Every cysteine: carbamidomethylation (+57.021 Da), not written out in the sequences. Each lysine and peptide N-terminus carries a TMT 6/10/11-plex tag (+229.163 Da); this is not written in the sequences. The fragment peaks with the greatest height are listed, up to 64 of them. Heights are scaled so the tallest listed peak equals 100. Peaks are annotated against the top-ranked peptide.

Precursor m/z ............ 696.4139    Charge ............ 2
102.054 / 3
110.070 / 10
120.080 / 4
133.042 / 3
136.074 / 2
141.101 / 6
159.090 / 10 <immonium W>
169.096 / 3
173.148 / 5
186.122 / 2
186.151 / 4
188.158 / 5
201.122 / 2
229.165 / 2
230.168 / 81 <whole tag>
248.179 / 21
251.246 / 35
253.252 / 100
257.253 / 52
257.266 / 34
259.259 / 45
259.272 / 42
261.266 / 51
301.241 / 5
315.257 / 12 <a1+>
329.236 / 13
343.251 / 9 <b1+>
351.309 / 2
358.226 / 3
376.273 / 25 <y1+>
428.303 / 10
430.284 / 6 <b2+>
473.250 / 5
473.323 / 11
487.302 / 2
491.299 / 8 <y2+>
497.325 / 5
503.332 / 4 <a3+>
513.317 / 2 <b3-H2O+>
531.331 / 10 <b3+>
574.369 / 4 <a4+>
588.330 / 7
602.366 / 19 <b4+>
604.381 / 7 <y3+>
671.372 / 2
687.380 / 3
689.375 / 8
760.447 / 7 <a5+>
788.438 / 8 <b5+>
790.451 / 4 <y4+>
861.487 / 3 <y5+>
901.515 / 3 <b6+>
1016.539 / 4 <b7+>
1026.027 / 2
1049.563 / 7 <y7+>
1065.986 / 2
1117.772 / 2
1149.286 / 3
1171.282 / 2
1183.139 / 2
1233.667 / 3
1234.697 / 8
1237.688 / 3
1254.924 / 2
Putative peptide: ISTAWLDK, 99%
Molecular formula: C59[13C]8H108N12[15N]2O17 | Calculated mass: 1390.8226 Da | Mass error: -6.7 ppm | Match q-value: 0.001 | Precursor neutral mass: 1390.813 Da | Stretches of unproven order: none

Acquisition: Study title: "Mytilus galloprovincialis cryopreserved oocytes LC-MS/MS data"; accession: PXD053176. Organism of origin: Mytilus galloprovincialis. Sample conditions: material: oocytes; multiplexed conditions: seawater control, DMSO 1.5 M, ethylene glycol 1.5 M, each cryoprotectant with flash freezing or monitored slow freezing; fraction: 7. Protease: trypsin. Measured on LTQ Orbitrap Elite.